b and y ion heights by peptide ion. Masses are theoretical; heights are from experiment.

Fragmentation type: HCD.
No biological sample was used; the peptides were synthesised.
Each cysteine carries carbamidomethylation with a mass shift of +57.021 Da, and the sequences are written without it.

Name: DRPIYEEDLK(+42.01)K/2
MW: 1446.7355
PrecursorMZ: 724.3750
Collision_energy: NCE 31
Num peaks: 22
147.113 390 y1
272.135 260 b2
317.218 679 y2
430.302 320 y3
452.214 10 b7²⁺
482.272 70 b4
509.727 30 b8²⁺
545.329 100 y4
588.811 80 y9²⁺
645.336 90 b5
651.322 30 b10²⁺
666.862 919 y10²⁺
674.372 70 y5
774.378 150 b6
803.415 50 y6
903.421 210 b7
966.478 90 y7
1018.448 999 b8
1079.562 20 y8
1131.532 430 b9
1176.615 220 y9
1301.637 340 b10

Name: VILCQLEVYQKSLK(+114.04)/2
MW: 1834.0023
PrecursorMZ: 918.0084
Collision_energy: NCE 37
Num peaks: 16
213.160 999 b2
261.156 859 y1
326.244 200 b3
374.240 320 y2
461.272 200 y3
486.274 60 b4
589.367 549 y4
614.333 90 b5
717.425 100 y5
727.417 50 b6
856.460 50 b7
880.489 360 y6
955.528 30 b8
979.557 170 y7
1108.600 140 y8
1221.684 110 y9

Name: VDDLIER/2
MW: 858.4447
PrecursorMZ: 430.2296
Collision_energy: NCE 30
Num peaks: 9
175.119 180 y1
215.103 220 b2
304.162 120 y2
330.130 190 b3
417.246 310 y3
443.214 10 b4
530.330 370 y4
645.357 819 y5
760.384 999 y6

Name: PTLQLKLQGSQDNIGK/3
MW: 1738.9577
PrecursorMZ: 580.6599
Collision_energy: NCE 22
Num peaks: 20
199.108 230 b2
204.134 30 y2
312.192 20 b3
397.760 20 b7²⁺
431.261 50 y4
440.250 90 b4
461.790 80 b8²⁺
473.733 20 y9²⁺
530.275 70 y10²⁺
553.334 30 b5
594.323 80 y11²⁺
650.865 160 y12²⁺
655.359 100 b12²⁺
681.429 30 b6
712.381 60 b13²⁺
714.894 290 y13²⁺
768.923 60 b14²⁺
771.436 999 y14²⁺
818.400 180 y8
821.960 390 y15²⁺

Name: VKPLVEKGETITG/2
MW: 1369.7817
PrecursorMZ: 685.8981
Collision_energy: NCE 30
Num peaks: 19
177.087 320 y2
228.171 519 b2
290.171 30 y3
438.307 30 b4
537.376 20 b5
541.316 50 b10²⁺
572.316 669 y11²⁺
597.858 60 b11²⁺
636.364 160 y12²⁺
648.382 30 b12²⁺
666.419 20 b6
705.378 90 y7
834.420 120 y8
933.489 200 y9
980.578 20 b9
1046.573 80 y10
1081.625 30 b10
1143.626 999 y11
1194.709 50 b11

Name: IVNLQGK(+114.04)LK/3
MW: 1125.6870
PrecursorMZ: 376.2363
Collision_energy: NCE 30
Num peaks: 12
147.113 290 y1
213.160 440 b2
251.671 40 y3²⁺
260.197 360 y2
327.203 909 b3
400.753 40 y6²⁺
440.287 140 b4
502.335 330 y3
559.356 999 y4
687.415 200 y5
800.499 200 y6
914.542 70 y7

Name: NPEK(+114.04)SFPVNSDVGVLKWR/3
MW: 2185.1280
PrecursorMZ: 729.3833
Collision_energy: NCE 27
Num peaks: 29
175.119 110 y1
212.103 170 b2
341.146 110 b3
361.198 150 y2
379.737 170 y6²⁺
429.271 280 y7²⁺
457.722 70 b7²⁺
486.785 40 y8²⁺
489.293 130 y3
507.256 50 b8²⁺
530.301 110 y9²⁺
583.283 150 b4
587.322 220 y10²⁺
602.377 280 y4
665.307 130 b11²⁺
670.315 180 b5
685.383 999 y12²⁺
701.446 90 y5
758.467 879 y6
758.917 320 y13²⁺
802.433 639 y14²⁺
817.384 230 b6
857.536 280 y7
923.502 370 y15²⁺
972.562 240 y8
988.023 140 y16²⁺
1013.505 140 b8
1059.595 250 y9
1173.637 350 y10

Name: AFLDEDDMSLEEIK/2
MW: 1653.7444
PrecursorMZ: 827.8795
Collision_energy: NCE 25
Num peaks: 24
147.113 170 y1
219.113 979 b2
260.197 160 y2
332.197 280 b3
389.239 140 y3
447.224 200 b4
518.282 250 y4
576.266 100 b5
604.771 20 y10²⁺
631.366 130 y5
662.285 10 y11²⁺
691.293 60 b6
718.398 360 y6
718.827 549 y12²⁺
792.361 120 y13²⁺
849.439 220 y7
937.361 40 b8
964.466 280 y8
1024.393 30 b9
1079.493 559 y9
1208.535 450 y10
1323.562 999 y11
1395.562 30 b12
1436.646 380 y12

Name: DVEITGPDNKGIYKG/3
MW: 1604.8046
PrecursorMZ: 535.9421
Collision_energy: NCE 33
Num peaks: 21
204.134 509 y2
215.103 989 b2
344.145 549 b3
367.198 280 y3
390.224 80 y7²⁺
457.229 50 b4
480.282 30 y4
496.264 549 y9²⁺
524.775 859 y10²⁺
537.303 130 y5
558.277 40 b5
575.299 999 y11²⁺
615.298 30 b6
631.841 250 y12²⁺
665.398 40 y6
696.362 350 y13²⁺
779.441 120 y7
894.468 60 y8
991.521 140 y9
1048.542 170 y10
1149.590 140 y11

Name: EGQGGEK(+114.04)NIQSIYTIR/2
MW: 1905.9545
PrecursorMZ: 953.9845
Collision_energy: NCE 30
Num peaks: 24
175.119 340 y1
187.071 40 b2
288.203 140 y2
315.130 50 b3
389.251 430 y3
552.314 789 y4
558.215 40 b6
665.398 240 y5
675.380 60 y10²⁺
739.902 60 y11²⁺
752.430 819 y6
768.412 60 y12²⁺
796.923 140 y13²⁺
800.353 100 b7
880.489 999 y7
889.463 50 y15²⁺
914.396 40 b8
993.573 420 y8
1027.480 90 b9
1107.616 759 y9
1349.754 320 y10
1478.796 80 y11
1535.818 90 y12
1592.839 120 y13